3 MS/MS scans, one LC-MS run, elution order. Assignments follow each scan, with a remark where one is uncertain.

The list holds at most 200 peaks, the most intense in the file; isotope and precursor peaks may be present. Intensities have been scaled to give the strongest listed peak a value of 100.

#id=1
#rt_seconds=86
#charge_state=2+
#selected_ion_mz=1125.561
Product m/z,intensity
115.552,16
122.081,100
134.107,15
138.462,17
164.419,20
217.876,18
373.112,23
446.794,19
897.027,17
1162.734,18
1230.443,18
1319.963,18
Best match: DC(cam)PTARTDIGDVQILSSFVR, uncertain
Peak assignments:
- b3, 373.112

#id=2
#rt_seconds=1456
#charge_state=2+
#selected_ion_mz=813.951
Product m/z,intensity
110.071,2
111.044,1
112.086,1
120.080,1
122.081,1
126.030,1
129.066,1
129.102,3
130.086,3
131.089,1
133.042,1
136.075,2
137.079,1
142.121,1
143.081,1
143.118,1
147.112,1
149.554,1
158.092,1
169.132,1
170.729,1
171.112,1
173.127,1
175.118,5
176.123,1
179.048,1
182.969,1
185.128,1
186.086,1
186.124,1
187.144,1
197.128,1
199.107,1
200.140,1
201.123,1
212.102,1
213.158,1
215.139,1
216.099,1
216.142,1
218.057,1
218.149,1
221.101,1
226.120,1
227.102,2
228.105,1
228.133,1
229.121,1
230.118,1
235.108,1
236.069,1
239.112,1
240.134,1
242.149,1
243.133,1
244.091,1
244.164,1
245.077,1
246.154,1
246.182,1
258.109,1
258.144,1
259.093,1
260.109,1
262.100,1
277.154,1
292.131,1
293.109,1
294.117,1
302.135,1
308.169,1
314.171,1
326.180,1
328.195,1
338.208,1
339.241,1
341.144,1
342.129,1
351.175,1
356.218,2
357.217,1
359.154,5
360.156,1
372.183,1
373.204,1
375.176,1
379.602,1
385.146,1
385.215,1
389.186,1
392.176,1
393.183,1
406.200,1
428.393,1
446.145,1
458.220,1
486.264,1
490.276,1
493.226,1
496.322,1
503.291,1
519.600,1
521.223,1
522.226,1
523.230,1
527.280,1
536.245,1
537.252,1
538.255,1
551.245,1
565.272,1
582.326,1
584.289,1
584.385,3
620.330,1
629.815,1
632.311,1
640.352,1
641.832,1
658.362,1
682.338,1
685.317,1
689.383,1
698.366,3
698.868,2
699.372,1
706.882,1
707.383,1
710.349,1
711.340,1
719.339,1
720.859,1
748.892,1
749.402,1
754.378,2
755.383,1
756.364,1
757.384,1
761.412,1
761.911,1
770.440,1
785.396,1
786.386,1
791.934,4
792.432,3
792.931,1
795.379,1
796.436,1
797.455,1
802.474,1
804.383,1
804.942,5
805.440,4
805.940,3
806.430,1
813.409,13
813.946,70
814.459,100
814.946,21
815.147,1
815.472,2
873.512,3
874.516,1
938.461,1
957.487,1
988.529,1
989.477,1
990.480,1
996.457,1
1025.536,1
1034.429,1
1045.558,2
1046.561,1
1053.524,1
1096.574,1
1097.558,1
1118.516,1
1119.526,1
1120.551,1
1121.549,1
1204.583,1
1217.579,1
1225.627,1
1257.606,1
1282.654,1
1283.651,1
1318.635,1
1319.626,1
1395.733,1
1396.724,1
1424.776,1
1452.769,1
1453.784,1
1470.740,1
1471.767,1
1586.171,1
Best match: LTPNRGDALSVTGVAR, secure
Peak assignments:
- y1, 175.118
- y2, 246.154
- y5, 503.291
- y7, 689.383
- y8, 802.474
- y9, 873.512
- y10, 988.529
- y11, 1045.558
- y13(2+), 658.362
- y14(2+), 706.882
- b2, 215.139
- b5, 582.326
- b7, 754.378
- b10, 1025.536
- b12, 1225.627
- b13, 1282.654
- b13(2+), 641.832
- b15, 1452.769
- y1-NH3, 158.092
- y3-NH3, 328.195
- y4-NH3, 385.215
- y5-NH3, 486.264
- y14-NH3, 1395.733
- y14-NH3(2+), 698.366
- y15-NH3(2+), 748.892
- b2-H2O, 197.128
- a2, 187.144
- a15, 1424.776
- prec-H2O(2+), 804.942
- prec(2+), 813.946
- GVA internal, 228.133
- VTG-H2O internal, 240.134
- GDA internal, 244.091
- VTG internal, 258.144
- imm. R-NH3, 112.086
- y1 isotope, 176.123
- b2 isotope, 216.142
- y14-NH3(2+) isotope, 698.868
- y14-NH3(2+) 2nd isotope, 699.372
- y14(2+) isotope, 707.383
- b7 isotope, 755.383
- prec-H2O(2+) isotope, 805.440
- prec-H2O(2+) 2nd isotope, 805.940
- y9 isotope, 874.516
- y11 isotope, 1046.561
- b13 isotope, 1283.651
- b15 isotope, 1453.784

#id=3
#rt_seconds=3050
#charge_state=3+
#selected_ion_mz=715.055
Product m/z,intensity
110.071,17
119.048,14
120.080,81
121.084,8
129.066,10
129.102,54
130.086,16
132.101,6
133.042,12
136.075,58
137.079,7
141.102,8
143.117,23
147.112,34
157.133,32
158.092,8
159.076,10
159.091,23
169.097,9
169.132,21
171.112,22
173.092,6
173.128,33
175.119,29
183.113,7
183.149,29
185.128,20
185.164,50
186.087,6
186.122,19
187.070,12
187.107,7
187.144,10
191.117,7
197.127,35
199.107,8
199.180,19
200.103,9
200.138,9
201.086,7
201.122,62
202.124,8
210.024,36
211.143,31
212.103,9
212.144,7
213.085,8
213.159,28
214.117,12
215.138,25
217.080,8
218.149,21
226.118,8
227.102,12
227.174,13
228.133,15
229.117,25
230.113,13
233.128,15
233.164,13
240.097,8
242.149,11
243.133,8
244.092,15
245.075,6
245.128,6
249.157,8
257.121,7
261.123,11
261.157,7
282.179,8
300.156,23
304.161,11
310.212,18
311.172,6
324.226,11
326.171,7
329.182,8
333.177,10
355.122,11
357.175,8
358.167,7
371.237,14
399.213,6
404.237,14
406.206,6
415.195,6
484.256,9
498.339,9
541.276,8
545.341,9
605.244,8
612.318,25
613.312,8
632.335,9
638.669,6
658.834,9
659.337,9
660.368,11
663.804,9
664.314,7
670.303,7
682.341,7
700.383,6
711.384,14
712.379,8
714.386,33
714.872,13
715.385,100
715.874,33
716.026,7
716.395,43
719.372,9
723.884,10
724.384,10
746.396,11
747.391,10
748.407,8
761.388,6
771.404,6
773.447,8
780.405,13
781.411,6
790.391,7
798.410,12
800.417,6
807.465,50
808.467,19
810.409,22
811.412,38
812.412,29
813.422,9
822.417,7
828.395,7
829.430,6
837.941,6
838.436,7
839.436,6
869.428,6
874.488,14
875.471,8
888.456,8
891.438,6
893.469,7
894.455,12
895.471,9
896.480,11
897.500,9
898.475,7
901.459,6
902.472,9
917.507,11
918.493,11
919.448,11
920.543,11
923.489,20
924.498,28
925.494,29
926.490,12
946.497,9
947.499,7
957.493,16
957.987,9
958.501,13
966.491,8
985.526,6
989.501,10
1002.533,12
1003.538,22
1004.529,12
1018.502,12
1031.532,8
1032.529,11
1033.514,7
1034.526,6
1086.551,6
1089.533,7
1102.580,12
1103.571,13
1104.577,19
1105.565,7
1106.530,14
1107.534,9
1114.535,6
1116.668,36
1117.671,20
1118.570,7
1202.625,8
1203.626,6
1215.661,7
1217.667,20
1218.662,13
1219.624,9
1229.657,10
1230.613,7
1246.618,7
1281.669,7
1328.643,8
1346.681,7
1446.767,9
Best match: LVQQDLTQTLETLDKIER, probable
Peak assignments:
- y1, 175.119
- y2, 304.161
- y4, 545.341
- y5, 660.368
- y6, 773.447
- y7, 874.488
- y8, 1003.538
- y10, 1217.667
- y12, 1446.767
- y12(2+), 723.884
- y14(2+), 837.941
- b2, 213.159
- y1-NH3, 158.092
- y8-H2O, 985.526
- y14-NH3(2+), 829.430
- y15-NH3(2+), 893.469
- y16-NH3(2+), 957.493
- a2, 185.164
- y12(2+) isotope, 724.384
- y14(2+) isotope, 838.436
- y16-NH3(2+) isotope, 957.987
- y10 isotope, 1218.662

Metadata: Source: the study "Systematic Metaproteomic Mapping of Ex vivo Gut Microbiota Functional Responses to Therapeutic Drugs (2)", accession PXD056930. Ex vivo fecal microbiota cultured with drugs; proteins trypsin-digested; label-free nanoLC-MS/MS on C18 tip column, 1 h gradient, Orbitrap Exploris 480, DDA top-15 HCD. Experimental condition: organism: human gut metagenome; material: feces (ex vivo cultured gut microbiota). Proteolysis was carried out with trypsin. Instrument used: Orbitrap Exploris 480. Fragmentation used: HCD.